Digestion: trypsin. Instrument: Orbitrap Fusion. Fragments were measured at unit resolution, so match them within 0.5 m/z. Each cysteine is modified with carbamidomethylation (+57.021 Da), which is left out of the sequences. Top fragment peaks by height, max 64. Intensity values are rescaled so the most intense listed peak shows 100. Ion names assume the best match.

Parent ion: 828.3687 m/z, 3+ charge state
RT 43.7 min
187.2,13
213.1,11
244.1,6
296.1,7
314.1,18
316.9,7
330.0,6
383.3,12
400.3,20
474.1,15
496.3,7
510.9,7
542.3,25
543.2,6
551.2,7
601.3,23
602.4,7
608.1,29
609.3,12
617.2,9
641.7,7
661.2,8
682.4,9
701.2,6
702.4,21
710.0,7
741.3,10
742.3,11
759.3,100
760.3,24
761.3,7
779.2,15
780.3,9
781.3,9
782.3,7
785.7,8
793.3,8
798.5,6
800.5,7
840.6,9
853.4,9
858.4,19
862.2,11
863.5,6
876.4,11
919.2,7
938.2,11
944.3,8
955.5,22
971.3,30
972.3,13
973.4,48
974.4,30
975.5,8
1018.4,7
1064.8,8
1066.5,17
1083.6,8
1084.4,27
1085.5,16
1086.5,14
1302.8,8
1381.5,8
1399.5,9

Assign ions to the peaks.
y3 (400.3), y5 (601.3), y6 (702.4), y7 (759.3), y8 (858.4), y9 (973.4), y10 (1086.5), b6 (661.2), b8 (971.3), b9 (1084.4), y3-NH3 (383.3), y4-H2O (496.3), y7-H2O (741.3), y7-NH3 (742.3), y9-H2O (955.5), b9-H2O (1066.5), y5 iso1 (602.4), y7 iso1 (760.3), b8 iso1 (972.3), y9 iso1 (974.4), b9 iso1 (1085.5)

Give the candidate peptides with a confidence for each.
#1 SGEEEEM[+15.9949]YLPDTIDVGTSNPQR (99%)

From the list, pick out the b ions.
b6, b8 and b9.

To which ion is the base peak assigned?
The annotation at m/z 759.3 is y7, which stands for the last 7 residues (GTSNPQR), charge 1+.